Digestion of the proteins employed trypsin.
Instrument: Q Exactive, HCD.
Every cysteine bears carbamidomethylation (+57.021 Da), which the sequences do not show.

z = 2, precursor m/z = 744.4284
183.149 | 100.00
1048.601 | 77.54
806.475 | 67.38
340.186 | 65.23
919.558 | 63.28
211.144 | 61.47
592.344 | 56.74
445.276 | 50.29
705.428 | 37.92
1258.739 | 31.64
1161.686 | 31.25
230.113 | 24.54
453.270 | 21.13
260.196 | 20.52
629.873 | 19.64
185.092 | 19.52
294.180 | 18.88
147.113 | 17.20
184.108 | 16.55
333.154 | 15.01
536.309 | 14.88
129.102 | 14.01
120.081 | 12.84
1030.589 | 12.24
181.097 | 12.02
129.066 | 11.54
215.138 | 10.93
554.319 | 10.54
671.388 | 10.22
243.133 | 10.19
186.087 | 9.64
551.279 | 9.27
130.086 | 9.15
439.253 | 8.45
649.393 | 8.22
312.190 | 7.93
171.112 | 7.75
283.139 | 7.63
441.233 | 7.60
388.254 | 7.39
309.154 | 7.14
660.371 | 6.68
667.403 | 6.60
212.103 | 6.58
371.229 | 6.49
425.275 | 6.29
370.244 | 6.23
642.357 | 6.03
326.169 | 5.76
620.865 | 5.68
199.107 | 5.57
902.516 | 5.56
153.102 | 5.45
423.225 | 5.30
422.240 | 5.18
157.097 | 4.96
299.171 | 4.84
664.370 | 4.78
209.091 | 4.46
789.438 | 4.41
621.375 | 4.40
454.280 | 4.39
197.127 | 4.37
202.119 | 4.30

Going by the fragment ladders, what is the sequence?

Precursor m/z 744.4284 at 2+ works out to 1486.842 Da neutral mass.

y series, read from the C-terminus, beginning at water plus a proton (19.018):
y1 147.113: +128.095 = K
y2 260.196: +113.083 = L/I
y3 388.254: +128.058 = Q
y4 445.276: +57.022 = G
y5 592.344: +147.068 = F
y6 705.428: +113.084 = L/I
y7 806.475: +101.047 = T
y8 919.558: +113.083 = L/I
y9 1048.601: +129.043 = E
y10 1161.686: +113.085 = L/I
y11 1258.739: +97.053 = P
From the last y ion to the whole peptide (MH+): 229.11 = possibly Q + T (order not shown)

b series, reading in from the N-terminus, initial value a proton (1.007):
b? 129.066: +128.059 = possibly Q, or A + G (order not shown)
b? 230.113: +101.047 = T

The steps fix <128.059>TPLELTLFGQLK, where a mass stands for residues that they leave open. Each L may be isoleucine.

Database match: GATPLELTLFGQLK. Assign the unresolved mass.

Gap 128.059 -> GA (128.059)
The peptide's calculated mass is 1486.840 Da.

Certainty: confident, 99%
Fragment assignments: Imm-F at 120.081; b2 at 129.066; y1-H2O at 129.102; y1-NH3 at 130.086; y1 at 147.113; int(TP-CO) at 171.112; int(TP-H2O) at 181.097; int(PL-CO) at 183.149; int(GQ) at 186.087; int(LT-H2O) at 197.127; int(TP) at 199.107; a3 at 202.119; int(PL) at 211.144; b3-H2O at 212.103; int(LT) at 215.138; b3 at 230.113; int(LE) at 243.133; y2 at 260.196; int(TPL-H2O) at 294.180; int(GQL) at 299.171; b4-H2O at 309.154; int(TPL) at 312.190; int(FGQ) at 333.154; int(PLE) at 340.186; y3-H2O at 370.244; y3-NH3 at 371.229; y3 at 388.254; b5-H2O at 422.240; int(TPLE) at 441.233; y4 at 445.276; int(PLEL) at 453.270; b6-H2O at 551.279; int(PLELT) at 554.319; y5 at 592.344; y11-H2O++ at 620.865; y11++ at 629.873; b7-H2O at 664.370; int(PLELTL) at 667.403; y12-H2O++ at 671.388; y6 at 705.428; y7 at 806.475; y8 at 919.558; y9-H2O at 1030.589; y9 at 1048.601; y10 at 1161.686; y11 at 1258.739